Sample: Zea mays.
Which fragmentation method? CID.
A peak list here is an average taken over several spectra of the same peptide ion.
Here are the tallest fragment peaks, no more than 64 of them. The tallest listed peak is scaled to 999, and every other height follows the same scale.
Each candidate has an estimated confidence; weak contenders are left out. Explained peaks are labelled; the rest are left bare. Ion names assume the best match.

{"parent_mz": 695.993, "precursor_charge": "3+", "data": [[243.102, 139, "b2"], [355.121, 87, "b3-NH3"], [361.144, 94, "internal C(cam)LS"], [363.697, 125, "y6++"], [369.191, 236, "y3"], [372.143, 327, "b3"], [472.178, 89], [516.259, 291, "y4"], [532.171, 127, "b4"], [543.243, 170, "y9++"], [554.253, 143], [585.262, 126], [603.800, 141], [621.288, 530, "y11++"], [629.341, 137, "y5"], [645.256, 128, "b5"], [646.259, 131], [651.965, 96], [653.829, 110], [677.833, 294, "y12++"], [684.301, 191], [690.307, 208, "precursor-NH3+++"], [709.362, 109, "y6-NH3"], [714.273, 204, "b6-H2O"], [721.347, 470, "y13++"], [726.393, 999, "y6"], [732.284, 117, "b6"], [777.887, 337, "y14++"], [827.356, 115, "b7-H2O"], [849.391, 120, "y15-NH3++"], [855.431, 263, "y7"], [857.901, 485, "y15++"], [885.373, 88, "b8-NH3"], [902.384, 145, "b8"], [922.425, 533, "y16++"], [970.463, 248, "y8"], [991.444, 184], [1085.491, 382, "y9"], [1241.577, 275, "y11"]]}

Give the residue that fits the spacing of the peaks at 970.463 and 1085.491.
For a gap of 115.028, the match is aspartate (D), with residue mass 115.027.

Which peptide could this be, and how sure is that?
- NQEC(cam)LSIGVDDEPLFHGR 0.99

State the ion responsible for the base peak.
m/z 726.393 is labelled y6, which refers to the last 6 residues (PLFHGR), charge 1+.

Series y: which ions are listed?
y3, y4, y5, y6, y7, y8, y9, y11, y12, y13, y14, y15 and y16.

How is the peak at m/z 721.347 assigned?
m/z 721.347 = y13++; the last 13 residues (SIGVDDEPLFHGR), charge 2+.

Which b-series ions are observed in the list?
b2, b3, b4, b5, b6 and b8.